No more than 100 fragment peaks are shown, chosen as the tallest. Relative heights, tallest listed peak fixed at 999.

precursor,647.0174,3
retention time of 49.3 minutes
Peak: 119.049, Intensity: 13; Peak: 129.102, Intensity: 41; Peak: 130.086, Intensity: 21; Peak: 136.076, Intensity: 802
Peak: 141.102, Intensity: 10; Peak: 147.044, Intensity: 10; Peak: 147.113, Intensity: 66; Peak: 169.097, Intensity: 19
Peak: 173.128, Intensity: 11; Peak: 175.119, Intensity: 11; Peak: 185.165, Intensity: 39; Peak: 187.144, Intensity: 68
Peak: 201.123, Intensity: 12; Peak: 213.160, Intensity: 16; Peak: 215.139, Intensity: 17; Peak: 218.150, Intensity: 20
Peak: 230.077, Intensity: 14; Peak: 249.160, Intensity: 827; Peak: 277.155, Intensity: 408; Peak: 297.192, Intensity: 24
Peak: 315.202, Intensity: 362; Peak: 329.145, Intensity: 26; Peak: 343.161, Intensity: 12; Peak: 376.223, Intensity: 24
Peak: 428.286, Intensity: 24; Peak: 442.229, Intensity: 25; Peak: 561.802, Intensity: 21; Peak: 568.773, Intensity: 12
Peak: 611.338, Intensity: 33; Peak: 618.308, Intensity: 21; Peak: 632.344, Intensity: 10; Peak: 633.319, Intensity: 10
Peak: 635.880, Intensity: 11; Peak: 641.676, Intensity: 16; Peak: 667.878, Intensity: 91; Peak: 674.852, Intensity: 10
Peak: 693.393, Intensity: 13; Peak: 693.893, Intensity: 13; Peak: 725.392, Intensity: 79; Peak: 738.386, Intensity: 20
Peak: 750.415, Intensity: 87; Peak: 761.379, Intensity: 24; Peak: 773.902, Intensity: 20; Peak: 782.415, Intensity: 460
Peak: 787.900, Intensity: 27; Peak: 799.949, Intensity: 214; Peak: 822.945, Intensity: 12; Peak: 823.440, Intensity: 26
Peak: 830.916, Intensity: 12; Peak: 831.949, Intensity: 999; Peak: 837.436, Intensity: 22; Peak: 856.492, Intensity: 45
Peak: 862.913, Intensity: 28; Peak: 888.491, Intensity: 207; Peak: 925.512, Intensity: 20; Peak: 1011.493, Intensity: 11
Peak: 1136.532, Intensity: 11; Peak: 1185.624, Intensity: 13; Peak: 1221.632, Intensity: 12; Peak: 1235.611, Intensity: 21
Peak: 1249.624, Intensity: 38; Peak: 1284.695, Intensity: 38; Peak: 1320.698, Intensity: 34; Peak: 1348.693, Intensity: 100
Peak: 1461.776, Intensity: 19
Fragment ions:
* 129.102 = y1-H2O+
* 130.086 = y1-NH3+
* 136.076 = imm Y
* 141.102 = internal PA-CO
* 147.113 = y1+
* 169.097 = internal PA
* 185.165 = internal LV-CO
* 201.123 = y2-NH3+
* 213.160 = internal LV
* 218.150 = y2+
* 230.077 = internal ND
* 249.160 = a2+
* 277.155 = b2+
* 297.192 = y3-H2O+
* 315.202 = y3+
* 329.145 = internal VND
* 343.161 = internal NDL
* 376.223 = b3+
* 428.286 = y4+
* 442.229 = internal LVND
* 561.802 = y9++
* 611.338 = y10++
* 635.880 = y11-CH4SO++
* 667.878 = y11++
* 693.393 = y12-CH4SO++
* 693.893 = y12-CH4SO++ isotope
* 725.392 = y12++
* 738.386 = y6+
* 750.415 = y13-CH4SO++
* 773.902 = y13-NH3++
* 782.415 = y13++
* 799.949 = y14-CH4SO++
* 822.945 = y14-H2O++
* 823.440 = y14-NH3++
* 831.949 = y14++
* 856.492 = y15-CH4SO++
* 888.491 = y15++
What it could be: {"YLVNDLVLRDYM[Oxidation]IPAK": "99%"}
Modifications: oxidation on M12; Elemental formula: C89H143N21O25S; Explained intensity: 89%; Protein: Cholesterol side-chain cleavage enzyme, mitochondrial (CYP11A1, P05108); Position in protein: 397-412; Measured neutral mass: 1938.030 Da

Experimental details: Sample source (organism): Homo sapiens. Conditions of this sample: clinical group: histologically normal; time: fetal; material: testis; extract: SDS-PAGE gel protein fractionation; method: gel fractionation, LTQ Orbitrap Velos; fraction: 11. The peptides come from proteins digested with trypsin. Fragmentation = HCD.